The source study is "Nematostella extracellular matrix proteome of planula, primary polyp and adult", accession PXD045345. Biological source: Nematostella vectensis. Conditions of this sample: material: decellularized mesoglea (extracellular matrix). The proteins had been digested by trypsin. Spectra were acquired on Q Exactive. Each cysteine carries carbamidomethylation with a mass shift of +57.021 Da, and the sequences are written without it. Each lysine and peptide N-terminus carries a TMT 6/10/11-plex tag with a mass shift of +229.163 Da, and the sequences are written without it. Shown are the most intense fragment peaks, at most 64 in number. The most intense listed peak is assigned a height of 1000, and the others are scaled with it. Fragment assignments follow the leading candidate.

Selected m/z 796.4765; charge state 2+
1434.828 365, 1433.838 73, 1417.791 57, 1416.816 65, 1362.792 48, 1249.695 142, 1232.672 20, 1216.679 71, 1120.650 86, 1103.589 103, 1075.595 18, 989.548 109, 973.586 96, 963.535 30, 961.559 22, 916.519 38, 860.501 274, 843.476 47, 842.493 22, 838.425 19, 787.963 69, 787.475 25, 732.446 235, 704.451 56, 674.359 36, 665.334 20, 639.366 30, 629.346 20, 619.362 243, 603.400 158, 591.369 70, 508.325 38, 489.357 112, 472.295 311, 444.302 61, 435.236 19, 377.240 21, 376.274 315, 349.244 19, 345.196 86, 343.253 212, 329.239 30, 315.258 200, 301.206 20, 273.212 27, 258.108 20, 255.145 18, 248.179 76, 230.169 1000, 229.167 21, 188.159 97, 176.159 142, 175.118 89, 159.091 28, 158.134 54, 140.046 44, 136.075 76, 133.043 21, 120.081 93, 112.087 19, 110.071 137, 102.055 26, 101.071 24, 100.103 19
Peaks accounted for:
imm. Q	101.071
imm. E	102.055
imm. F	120.081
intact tag	230.169
int(QE)	258.108
a1	315.258
b1	343.253
y1	376.274
a2	444.302
b2	472.295
y2	489.357
a3	591.369
y3	603.400
b3	619.362
a4	704.451
b4	732.446
p-H2O++	787.475
p-NH3++	787.963
b5-H2O	842.493
b5-NH3	843.476
b5	860.501
y6	973.586
b6	989.548
a7	1075.595
b7	1103.589
y7	1120.650
b8	1216.679
y8-NH3	1232.672
y8	1249.695
Rank 1: IEFIQENLK 0.99
Elemental formula: C68[13C]8H124N14[15N]2O20 | Calculated monoisotopic mass: 1590.9387 Da | Matched intensity: 69% | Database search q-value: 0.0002 | Organism: Nematostella vectensis | Observed mass: 1590.938 Da | Order taken from the database: none